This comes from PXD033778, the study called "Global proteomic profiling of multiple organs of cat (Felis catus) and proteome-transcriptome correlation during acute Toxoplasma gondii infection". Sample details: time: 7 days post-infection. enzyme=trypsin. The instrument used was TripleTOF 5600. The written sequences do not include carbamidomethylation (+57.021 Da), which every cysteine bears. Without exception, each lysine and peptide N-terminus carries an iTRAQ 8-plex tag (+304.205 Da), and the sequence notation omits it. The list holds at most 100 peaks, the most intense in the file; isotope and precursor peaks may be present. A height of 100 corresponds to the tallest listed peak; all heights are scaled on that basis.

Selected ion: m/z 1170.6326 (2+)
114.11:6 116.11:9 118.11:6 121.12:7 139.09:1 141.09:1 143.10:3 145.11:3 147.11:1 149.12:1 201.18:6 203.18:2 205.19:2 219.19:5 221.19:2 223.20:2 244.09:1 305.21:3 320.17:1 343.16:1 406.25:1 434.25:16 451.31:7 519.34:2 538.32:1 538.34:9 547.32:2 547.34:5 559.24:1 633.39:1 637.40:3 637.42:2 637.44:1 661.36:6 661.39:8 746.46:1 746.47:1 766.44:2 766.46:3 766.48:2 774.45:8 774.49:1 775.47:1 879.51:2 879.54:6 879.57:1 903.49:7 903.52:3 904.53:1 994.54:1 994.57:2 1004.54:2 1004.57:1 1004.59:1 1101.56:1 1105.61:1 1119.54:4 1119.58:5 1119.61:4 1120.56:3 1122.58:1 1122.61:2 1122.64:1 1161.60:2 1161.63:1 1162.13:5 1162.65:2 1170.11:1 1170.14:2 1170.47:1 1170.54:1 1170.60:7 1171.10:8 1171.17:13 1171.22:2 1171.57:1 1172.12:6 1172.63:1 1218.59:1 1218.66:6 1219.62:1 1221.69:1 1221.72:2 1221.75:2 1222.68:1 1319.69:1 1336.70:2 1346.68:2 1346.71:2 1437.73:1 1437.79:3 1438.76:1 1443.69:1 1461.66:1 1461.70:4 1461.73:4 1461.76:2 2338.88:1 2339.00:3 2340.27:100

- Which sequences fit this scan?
  ELNLETDVQDIEVSK
Estimated probability: 99%
Other possibilities: none found

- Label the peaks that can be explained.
  451.31: y(1), 538.34: y(2), 637.42: y(3), 766.46: y(4), 879.54: y(5), 994.57: y(6), 1122.61: y(7), 1221.69: y(8), 1336.70: y(9), 1437.79: y(10), 434.25: b(1), 547.34: b(2), 661.39: b(3), 774.45: b(4), 903.52: b(5), 1004.54: b(6), 1119.58: b(7), 1218.66: b(8), 1346.71: b(9), 1461.73: b(10), 1105.61: y(7)-NH3, 1319.69: y(9)-NH3, 1101.56: b(7)-H2O, 406.25: a(1), 519.34: a(2), 633.39: a(3), 1161.63: prec-H2O^2, 1162.13: prec-NH3^2, 2340.27: prec, 343.16: int DVQ, 305.21: whole tag, 114.11: tag reporter, 116.11: tag reporter, 118.11: tag reporter, 121.12: tag reporter